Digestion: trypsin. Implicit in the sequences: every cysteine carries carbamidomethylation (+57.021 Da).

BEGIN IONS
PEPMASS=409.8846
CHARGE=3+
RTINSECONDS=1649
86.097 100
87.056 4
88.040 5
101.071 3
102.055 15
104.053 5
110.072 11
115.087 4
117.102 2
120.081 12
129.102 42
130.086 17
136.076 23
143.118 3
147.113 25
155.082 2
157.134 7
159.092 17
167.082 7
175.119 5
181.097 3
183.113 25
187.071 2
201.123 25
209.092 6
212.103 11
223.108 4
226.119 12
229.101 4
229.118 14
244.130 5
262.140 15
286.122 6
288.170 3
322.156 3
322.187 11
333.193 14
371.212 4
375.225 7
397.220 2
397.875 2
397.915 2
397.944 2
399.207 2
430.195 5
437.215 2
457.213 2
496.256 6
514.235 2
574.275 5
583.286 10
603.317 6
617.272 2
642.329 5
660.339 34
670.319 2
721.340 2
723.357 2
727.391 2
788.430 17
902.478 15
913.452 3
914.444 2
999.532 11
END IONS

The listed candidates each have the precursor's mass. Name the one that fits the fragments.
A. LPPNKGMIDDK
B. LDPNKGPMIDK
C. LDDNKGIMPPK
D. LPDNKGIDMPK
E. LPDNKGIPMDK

Which one? B, LDPNKGPMIDK.

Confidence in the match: 99%
What each peak is: 147.113 y1, 262.140 y2, 375.225 y3, 603.317 y5, 660.339 y6, 788.430 y7, 902.478 y8, 999.532 y9, 229.118 b2, 129.102 y1-H2O, 130.086 y1-NH3, 244.130 y2-H2O, 642.329 y6-H2O, 322.156 y6-NH3++, 201.123 a2, 155.082 internal GP, 212.103 internal PN, 229.101 internal PM, 286.122 internal GPM, 397.220 internal PNKG, 399.207 internal GPMI, 457.213 internal PMID, 86.097 immonium L/I, 87.056 immonium N, 88.040 immonium D, 104.053 immonium M